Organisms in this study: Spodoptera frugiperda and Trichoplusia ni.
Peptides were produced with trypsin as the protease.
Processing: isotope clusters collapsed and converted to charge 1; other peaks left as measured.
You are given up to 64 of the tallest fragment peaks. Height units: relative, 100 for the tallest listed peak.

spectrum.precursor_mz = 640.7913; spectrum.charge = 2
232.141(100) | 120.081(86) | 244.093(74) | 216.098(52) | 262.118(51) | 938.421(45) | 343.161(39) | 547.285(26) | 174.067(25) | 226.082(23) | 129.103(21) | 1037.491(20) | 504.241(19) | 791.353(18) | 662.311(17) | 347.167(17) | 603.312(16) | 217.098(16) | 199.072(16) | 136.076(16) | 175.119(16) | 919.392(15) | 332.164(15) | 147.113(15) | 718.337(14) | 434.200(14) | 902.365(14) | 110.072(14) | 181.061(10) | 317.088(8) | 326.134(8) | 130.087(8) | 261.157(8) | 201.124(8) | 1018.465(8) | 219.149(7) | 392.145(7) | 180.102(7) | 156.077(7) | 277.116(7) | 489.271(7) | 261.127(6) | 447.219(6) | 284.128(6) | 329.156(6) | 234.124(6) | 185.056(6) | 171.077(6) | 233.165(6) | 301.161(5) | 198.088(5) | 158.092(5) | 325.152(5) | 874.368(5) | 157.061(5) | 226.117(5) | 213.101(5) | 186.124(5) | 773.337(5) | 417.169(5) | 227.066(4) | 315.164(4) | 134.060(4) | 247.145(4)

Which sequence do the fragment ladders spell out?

The neutral mass is 1279.568 Da for the 2+ precursor at m/z 640.7913.

With water plus a proton (19.018) as the starting point, the y ladder from the C-terminus reads:
y1 175.119: +156.101 = R
y2 232.141: +57.022 = G
y3 347.167: +115.026 = possibly D
y4 434.200: +87.033 = S
y5 547.285: +113.085 = L/I
y6 662.311: +115.026 = D
y7 791.353: +129.042 = E
y8 938.421: +147.068 = F
y9 1037.491: +99.070 = V
Final y -> MH+: 243.08 = a gap that could be D + Q, or E + N, or G + W

b series, reading in from the N-terminus, initial value a proton (1.007):
b2 244.093: +243.086 = a gap that could be D + Q, or E + N, or G + W
b3 343.161: +99.068 = V

These singly charged ions give only part of the sequence: [243.086]VFEDLS[115.026]GR. Mass does not tell L from I, so L stands for either.

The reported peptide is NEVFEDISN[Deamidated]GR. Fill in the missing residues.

243.086: NE, 243.086 by calculation
115.026: N[Deamidated], 115.027 by calculation
The whole peptide comes to 1279.568 Da, against 1279.568 measured.

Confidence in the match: 99%
Labelled peaks: 120.081: F immonium, 158.092: y1-NH3, 175.119: y1, 201.124: int(IS), 216.098: a2, 219.149: int(VF-CO), 226.082: b2-H2O, 227.066: b2-NH3, 232.141: y2, 244.093: b2, 247.145: int(VF), 277.116: int(FE), 315.164: a3, 325.152: b3-H2O, 326.134: b3-NH3, 329.156: y3-H2O, 343.161: b3, 347.167: y3, 392.145: int(FED), 417.169: y4-NH3, 434.200: y4, 547.285: y5, 662.311: y6, 773.337: y7-H2O, 791.353: y7, 938.421: y8, 1037.491: y9